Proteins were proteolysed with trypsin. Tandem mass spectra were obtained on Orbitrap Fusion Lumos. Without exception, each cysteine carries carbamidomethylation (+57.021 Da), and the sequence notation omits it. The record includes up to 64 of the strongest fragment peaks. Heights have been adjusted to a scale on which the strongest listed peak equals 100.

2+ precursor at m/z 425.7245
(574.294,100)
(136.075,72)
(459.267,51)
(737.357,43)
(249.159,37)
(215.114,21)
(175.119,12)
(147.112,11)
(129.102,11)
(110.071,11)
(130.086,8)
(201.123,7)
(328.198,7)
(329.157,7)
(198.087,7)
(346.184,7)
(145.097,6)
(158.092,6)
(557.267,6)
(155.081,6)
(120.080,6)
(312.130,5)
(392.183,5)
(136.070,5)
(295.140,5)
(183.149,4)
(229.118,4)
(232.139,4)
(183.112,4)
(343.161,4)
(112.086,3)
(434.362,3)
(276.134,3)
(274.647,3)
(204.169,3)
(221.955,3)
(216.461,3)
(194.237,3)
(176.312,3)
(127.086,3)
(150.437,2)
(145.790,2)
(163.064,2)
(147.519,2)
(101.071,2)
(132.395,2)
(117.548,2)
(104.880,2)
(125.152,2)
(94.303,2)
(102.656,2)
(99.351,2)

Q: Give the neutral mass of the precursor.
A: 849.434 Da, from (m/z − 1.00728) × 2.

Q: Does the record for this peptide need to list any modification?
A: No, there is none to report.

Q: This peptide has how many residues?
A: It has 7 residues.

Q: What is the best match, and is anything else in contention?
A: LYDLNGR - 99%

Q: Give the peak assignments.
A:
mz,ion
112.086,imm R-NH3
136.075,imm Y
158.092,y(1)-NH3
175.119,y(1)
201.123,DL-CO internal
215.114,y(2)-NH3
229.118,DL internal
232.139,y(2)
249.159,a(2)
329.157,y(3)-NH3
343.161,DLN internal
346.184,y(3)
392.183,b(3)
459.267,y(4)
557.267,y(5)-NH3
574.294,y(5)
737.357,y(6)

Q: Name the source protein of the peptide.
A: Endonuclease/exonuclease/phosphatase (Fjoh_0074, A5FNW0), residues 1079 to 1085.